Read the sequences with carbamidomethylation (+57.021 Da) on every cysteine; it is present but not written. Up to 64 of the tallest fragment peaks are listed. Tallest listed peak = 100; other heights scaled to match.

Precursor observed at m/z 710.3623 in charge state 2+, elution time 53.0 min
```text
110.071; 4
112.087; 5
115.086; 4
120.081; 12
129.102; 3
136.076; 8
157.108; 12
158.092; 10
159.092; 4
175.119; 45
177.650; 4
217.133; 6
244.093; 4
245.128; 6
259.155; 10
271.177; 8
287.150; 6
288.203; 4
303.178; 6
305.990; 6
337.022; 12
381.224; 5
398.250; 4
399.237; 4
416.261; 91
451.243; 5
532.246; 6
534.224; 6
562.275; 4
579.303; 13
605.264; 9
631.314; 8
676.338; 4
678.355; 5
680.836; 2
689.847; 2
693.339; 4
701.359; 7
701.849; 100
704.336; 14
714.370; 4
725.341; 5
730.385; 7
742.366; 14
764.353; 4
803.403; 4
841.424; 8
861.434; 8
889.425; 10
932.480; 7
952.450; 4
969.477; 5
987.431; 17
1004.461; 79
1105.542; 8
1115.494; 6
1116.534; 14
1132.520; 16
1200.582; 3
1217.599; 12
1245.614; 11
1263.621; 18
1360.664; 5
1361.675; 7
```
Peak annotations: {"y1 +R": 175.119, "y2 +L": 288.203, "y3 +Q": 416.261, "y5 +FD": 678.355, "y6 +Y": 841.424, "y7 +Q": 969.477, "y9 +FF": 1263.621, "b3 +RFF": 451.243, "b4 +Q": 579.303, "b5 +Y": 742.366, "b7 +FD": 1004.461, "b8 +Q": 1132.520, "b9 +L": 1245.614, "y1-H2O": 157.108, "y1-NH3": 158.092, "y2-NH3": 271.177, "y3-H2O": 398.250, "y3-NH3": 399.237, "y7-NH3": 952.450, "b2-NH3": 287.150, "b4-NH3": 562.275, "b5-NH3": 725.341, "b7-NH3": 987.431, "b8-NH3": 1115.494, "a5": 714.370, "p-H2O^2": 701.359, "p-NH3^2": 701.849, "DQ internal": 244.093, "imm(R-NH3)": 112.087, "imm(F)": 120.081, "imm(Y)": 136.076}
ID: RFFQYFDQLR, probability 0.99
Modifications: none
Elemental formula: C68H94N18O16
Calculated mass: 1418.7095 Da
Mass error: +0.4 ppm
Matched intensity: 71%
Bond coverage: 7 of 9
From protein: DET1 homolog (DET1, Q7L5Y6)
Residues: 318-327
Organism: Homo sapiens
Measured neutral mass: 1418.710 Da
Order not fixed by the main ion series: F6-D7

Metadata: The sample originates from Homo sapiens. Digest: trypsin. Which fragmentation method? HCD.